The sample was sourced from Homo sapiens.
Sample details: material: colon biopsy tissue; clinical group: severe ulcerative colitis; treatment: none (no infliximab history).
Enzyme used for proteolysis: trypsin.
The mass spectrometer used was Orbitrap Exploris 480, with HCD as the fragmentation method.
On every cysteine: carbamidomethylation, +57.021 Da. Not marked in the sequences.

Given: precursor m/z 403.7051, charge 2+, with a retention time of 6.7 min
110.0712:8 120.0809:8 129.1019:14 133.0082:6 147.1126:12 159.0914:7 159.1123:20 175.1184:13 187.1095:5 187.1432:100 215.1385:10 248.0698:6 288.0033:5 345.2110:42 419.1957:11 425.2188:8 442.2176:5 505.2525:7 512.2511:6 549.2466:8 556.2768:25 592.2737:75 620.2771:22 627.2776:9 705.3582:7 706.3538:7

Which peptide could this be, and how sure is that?
TLSCPTK
Estimated confidence: 0.98

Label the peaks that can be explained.
129.1019 y1-H2O
147.1126 y1
187.1432 a2
215.1385 b2
248.0698 internal-SC
345.2110 y3
592.2737 y5
705.3582 y6

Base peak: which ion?
The peak at m/z 187.1432 is assigned to a2, which represents the first 2 residues (TL), charge 1+, minus CO.

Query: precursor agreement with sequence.
theoretical_mz=403.7075; error=-5.9 ppm.

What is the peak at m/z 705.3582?
Identity of m/z 705.3582: y6 - the last 6 residues (LSCPTK), charge 1+.